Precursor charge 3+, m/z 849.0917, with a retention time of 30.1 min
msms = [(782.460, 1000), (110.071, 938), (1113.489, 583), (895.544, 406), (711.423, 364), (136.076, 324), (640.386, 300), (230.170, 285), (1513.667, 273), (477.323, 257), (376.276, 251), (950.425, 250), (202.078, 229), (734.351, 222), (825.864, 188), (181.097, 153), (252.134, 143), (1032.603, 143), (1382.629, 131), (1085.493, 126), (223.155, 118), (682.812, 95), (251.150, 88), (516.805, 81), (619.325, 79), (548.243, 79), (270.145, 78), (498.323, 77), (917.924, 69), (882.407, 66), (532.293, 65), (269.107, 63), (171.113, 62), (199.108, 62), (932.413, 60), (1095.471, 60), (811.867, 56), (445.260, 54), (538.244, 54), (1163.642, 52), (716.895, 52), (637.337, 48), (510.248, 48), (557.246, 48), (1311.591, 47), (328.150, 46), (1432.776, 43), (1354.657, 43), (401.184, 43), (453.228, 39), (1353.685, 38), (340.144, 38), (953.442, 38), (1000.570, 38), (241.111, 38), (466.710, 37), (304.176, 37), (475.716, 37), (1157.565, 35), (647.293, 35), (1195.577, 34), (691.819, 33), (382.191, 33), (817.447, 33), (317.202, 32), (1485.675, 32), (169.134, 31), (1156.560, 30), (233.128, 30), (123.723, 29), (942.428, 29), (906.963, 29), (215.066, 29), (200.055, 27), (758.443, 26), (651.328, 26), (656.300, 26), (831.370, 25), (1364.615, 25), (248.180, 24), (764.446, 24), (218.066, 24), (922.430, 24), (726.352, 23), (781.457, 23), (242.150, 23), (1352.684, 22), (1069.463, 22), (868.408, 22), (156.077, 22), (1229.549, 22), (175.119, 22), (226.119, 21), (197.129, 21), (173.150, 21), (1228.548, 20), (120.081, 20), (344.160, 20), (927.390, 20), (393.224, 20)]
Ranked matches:
1. (tmt)-SQSSN(deam)DTYPTAMHIAAYTK(tmt) [almost certain]
Monoisotopic mass: 2544.2572 Da
Matched intensity: 82%
Cleavages seen: 16 of 18
Order not fixed by the main ion series: D6-T7, P9-T10
Fragment assignments: y1 +K(tmt) 376.276; y2 +T 477.323; y3 +Y 640.386; y4 +A 711.423; y5 +A 782.460; y6 +I 895.544; y7 +H 1032.603; y7^2 516.805; y8 +M 1163.642; y11 +PTA 1432.776; y11^2 716.895; b1 +(tmt)-S 317.202; b2 +Q 445.260; b3 +S 532.293; b4 +S 619.325; b5 +N(deam) 734.351; b7 +DT 950.425; b8 +Y 1113.489; b10 +PT 1311.591; b11 +A 1382.629; b12 +M 1513.667; b13^2 +H 825.864; b14^2 +I 882.407; b15^2 +A 917.924; b16^2 +A 953.442; b18^2 +YT 1085.493; y5-H2O 764.446; b6-H2O 831.370; b7-H2O 932.413; b8-H2O 1095.471; b11-H2O 1364.615; a7 922.430; a12 1485.675; internal PT-CO 171.113; internal PT-H2O 181.097; internal PT 199.108; internal HI-CO 223.155; internal MH-CO 241.111; internal HI 251.150; internal PTA-H2O 252.134; internal MH 269.107; internal PTA 270.145; internal AMH 340.144; internal MHI 382.191; internal HIAA 393.224; internal PTAM 401.184; internal AMHI 453.228; internal PTAMH 538.244; internal PTAMHI 651.328; imm(H) 110.071; imm(Y) 136.076; intact tag 230.170

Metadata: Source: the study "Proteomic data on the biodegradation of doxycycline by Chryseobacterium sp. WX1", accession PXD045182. The specimen is from Chryseobacterium sp. P567. Experimental condition: strain: WX1; material: cells; time: 24 h; medium: doxycycline degradation medium. Proteins were digested with trypsin. Instrument = Orbitrap Exploris 480; fragmentation = HCD.